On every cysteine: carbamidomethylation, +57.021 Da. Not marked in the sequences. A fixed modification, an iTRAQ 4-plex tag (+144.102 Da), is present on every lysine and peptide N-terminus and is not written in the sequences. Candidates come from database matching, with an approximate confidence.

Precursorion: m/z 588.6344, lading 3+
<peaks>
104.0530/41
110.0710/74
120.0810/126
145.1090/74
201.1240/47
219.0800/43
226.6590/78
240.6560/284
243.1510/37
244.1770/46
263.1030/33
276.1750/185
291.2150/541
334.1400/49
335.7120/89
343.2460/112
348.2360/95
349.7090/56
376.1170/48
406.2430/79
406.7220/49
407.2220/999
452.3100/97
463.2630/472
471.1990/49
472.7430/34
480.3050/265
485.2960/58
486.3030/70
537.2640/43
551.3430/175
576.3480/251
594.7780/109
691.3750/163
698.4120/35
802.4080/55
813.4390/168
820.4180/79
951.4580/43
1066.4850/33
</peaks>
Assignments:
b6++	407.2220
y1	291.2150
y3	463.2630
b3++	240.6560
b3	480.3050
y4	576.3480
b4++	276.1750
b4	551.3430
b6	813.4390
y5	691.3750
Imm-F	120.0810
b2	343.2460
b9++	594.7780
a3	452.3100
y6	820.4180
y2	406.2430
intact tag	145.1090
Imm-H	110.0710
b5++	349.7090
y6-H2O	802.4080
internal-HAFD	471.1990
internal-AFD	334.1400
internal-DME	376.1170
b1	244.1770
b8++	537.2640
y7	951.4580
Imm-M	104.0530
b5	698.4120
b7++	472.7430
y8	1066.4850
internal-FD	263.1030
Assignment: VVHAFDMEDLGDK
Match confidence: firm
Chemical formula: C72[13C]6H122N18[15N]2O24S; Error: +0.6 ppm; Intensity explained: 89%; Backbone bonds with an ion: 12 of 12; From protein: CDGSH iron-sulfur domain-containing protein 1 (Cisd1, Q91WS0); Residues: 56-68; Observed mass: 1762.881 Da

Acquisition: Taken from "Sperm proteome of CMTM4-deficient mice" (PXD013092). The biological source of the sample is Mus musculus. Digestion: trypsin. Instrument = Q Exactive.